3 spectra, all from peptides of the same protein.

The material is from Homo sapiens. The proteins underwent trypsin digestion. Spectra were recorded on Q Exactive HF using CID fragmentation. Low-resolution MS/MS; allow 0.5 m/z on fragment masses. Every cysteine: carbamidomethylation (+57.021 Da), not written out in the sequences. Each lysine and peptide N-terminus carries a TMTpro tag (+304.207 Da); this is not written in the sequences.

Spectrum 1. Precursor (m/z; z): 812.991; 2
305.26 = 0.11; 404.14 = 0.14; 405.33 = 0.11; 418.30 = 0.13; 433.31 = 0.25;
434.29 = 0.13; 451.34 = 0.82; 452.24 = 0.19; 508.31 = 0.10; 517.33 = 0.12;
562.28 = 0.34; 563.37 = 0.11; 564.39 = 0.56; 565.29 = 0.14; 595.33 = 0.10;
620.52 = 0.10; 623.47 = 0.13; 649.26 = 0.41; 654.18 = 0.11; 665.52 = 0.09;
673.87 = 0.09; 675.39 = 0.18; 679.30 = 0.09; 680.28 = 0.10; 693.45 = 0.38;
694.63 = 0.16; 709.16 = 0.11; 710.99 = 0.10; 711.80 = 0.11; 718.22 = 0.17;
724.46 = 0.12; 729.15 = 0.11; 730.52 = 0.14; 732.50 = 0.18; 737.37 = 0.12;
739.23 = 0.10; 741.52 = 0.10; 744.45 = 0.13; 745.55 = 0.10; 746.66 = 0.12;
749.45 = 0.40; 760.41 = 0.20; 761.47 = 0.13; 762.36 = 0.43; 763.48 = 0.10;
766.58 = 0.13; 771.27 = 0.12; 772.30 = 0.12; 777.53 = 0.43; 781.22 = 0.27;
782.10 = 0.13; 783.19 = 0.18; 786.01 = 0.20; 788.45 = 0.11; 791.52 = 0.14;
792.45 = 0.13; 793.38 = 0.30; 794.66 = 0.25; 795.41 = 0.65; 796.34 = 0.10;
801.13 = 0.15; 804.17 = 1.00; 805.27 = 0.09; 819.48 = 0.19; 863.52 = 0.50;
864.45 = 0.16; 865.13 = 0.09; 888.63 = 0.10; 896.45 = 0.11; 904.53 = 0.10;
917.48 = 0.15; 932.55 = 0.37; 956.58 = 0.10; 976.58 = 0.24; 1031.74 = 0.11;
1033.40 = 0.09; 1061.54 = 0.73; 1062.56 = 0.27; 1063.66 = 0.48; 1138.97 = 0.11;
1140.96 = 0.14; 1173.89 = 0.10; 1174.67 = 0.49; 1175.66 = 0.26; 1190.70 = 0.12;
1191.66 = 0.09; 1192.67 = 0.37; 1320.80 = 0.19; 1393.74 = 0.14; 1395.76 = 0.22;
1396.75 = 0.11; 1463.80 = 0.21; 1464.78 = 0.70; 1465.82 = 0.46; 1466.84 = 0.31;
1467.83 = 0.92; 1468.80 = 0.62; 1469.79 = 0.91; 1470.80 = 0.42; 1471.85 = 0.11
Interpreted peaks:
m/z 451.34: y1
m/z 564.39: y2
m/z 693.45: y3
m/z 863.52: y5
m/z 976.58: y6
m/z 1063.66: y7
m/z 1192.67: y8
m/z 562.28: b2
m/z 649.26: b3
m/z 762.36: b4
m/z 819.48: b5
m/z 932.55: b6
m/z 1061.54: b7
m/z 1174.67: b8
m/z 675.39: y3-H2O
m/z 744.45: b4-H2O
m/z 904.53: a6
m/z 433.31: b1 or y1-H2O
m/z 804.17: prec-H2O++
m/z 452.24: y1 isotope
m/z 563.37: b2 isotope
m/z 565.29: y2 isotope
m/z 694.63: y3 isotope
m/z 763.48: b4 isotope
m/z 864.45: y5 isotope
m/z 1062.56: b7 isotope
ID: QESLGLELK [secure, 99%]

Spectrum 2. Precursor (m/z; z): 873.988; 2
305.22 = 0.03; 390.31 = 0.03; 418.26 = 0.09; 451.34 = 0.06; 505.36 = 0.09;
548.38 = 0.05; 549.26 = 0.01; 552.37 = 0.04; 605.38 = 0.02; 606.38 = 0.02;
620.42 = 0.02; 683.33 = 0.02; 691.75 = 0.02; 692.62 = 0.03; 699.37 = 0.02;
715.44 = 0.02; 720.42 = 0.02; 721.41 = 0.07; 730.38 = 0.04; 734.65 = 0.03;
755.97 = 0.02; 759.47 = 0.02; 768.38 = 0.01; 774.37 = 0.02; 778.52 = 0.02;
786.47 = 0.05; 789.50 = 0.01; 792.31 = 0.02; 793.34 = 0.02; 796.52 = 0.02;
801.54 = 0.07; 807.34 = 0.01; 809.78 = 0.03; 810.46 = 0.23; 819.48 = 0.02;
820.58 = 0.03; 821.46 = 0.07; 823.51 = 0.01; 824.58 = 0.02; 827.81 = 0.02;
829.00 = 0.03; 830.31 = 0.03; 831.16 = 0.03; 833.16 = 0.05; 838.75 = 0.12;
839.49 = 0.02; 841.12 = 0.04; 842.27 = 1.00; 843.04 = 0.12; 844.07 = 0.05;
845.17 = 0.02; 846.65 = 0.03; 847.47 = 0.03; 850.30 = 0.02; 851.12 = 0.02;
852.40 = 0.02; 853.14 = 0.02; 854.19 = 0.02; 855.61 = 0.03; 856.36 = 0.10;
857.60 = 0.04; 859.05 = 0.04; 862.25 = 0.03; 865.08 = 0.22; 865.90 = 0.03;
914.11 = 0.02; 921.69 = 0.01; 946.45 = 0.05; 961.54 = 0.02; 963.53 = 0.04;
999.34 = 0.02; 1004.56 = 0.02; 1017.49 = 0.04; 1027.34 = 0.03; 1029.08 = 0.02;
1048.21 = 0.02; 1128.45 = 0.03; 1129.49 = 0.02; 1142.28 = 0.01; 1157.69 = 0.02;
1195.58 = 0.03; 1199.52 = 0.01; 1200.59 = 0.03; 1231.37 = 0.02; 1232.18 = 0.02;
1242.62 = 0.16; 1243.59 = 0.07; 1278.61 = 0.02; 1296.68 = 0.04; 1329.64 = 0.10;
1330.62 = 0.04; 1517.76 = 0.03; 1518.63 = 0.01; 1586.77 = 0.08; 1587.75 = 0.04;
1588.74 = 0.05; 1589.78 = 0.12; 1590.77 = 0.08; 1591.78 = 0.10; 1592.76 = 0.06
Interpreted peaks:
m/z 451.34: y1
m/z 552.37: y2
m/z 786.47: y4
m/z 946.45: y5
m/z 1017.49: y6
m/z 1242.62: y8
m/z 1329.64: y9
m/z 418.26: b1
m/z 505.36: b2
m/z 730.38: b4
m/z 801.54: b5
m/z 961.54: b6
m/z 1195.58: b8
m/z 1296.68: b9
m/z 390.31: a1
m/z 865.08: prec-H2O++
m/z 1243.59: y8 isotope
m/z 1330.62: y9 isotope
ID: LSPQACSFTK [secure, 99%]

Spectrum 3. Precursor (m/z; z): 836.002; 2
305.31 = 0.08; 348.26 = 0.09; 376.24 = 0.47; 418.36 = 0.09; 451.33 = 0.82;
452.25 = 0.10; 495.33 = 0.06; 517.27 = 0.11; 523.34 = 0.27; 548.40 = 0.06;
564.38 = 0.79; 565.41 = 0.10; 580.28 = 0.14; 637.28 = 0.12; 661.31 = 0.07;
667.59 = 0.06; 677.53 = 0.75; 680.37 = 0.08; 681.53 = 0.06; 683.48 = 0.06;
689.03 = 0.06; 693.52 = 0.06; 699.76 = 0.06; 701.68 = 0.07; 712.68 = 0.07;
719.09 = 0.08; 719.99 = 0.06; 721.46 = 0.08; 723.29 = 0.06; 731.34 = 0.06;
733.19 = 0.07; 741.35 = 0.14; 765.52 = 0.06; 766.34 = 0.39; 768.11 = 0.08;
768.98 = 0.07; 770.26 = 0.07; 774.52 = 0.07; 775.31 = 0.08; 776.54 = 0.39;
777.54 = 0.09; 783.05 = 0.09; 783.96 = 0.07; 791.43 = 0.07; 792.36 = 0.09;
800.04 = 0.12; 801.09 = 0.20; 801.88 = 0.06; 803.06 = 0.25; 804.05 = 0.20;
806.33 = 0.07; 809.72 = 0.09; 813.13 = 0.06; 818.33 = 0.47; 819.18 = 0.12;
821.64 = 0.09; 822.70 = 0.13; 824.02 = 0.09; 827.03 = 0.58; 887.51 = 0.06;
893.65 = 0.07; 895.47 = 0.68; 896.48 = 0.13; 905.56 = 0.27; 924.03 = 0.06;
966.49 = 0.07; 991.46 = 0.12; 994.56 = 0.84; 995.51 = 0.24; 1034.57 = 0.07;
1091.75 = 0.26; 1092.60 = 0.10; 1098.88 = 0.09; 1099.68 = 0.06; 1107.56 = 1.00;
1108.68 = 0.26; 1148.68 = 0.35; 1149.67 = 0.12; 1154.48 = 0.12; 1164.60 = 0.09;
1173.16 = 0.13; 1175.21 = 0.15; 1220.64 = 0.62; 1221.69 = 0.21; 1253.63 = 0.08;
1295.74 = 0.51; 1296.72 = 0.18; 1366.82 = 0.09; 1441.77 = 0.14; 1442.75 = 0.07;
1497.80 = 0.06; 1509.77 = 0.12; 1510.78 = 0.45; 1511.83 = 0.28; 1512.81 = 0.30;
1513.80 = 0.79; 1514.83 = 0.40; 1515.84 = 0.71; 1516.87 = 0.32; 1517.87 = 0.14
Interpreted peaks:
m/z 451.33: y1
m/z 564.38: y2
m/z 677.53: y3
m/z 776.54: y4
m/z 905.56: y5
m/z 1034.57: y6
m/z 1091.75: y7
m/z 1148.68: y8
m/z 1295.74: y9
m/z 376.24: b1
m/z 523.34: b2
m/z 580.28: b3
m/z 637.28: b4
m/z 766.34: b5
m/z 895.47: b6
m/z 994.56: b7
m/z 1107.56: b8
m/z 1220.64: b9
m/z 887.51: y5-H2O
m/z 348.26: a1
m/z 495.33: a2
m/z 966.49: a7
m/z 827.03: prec-H2O++
m/z 452.25: y1 isotope
m/z 565.41: y2 isotope
m/z 777.54: y4 isotope
m/z 896.48: b6 isotope
m/z 995.51: b7 isotope
m/z 1092.60: y7 isotope
m/z 1108.68: b8 isotope
m/z 1149.67: y8 isotope
m/z 1221.69: b9 isotope
m/z 1296.72: y9 isotope
ID: AFGGEEVILK [secure, 99%]

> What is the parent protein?
Zinc finger protein 318 (ZNF318, Q5VUA4).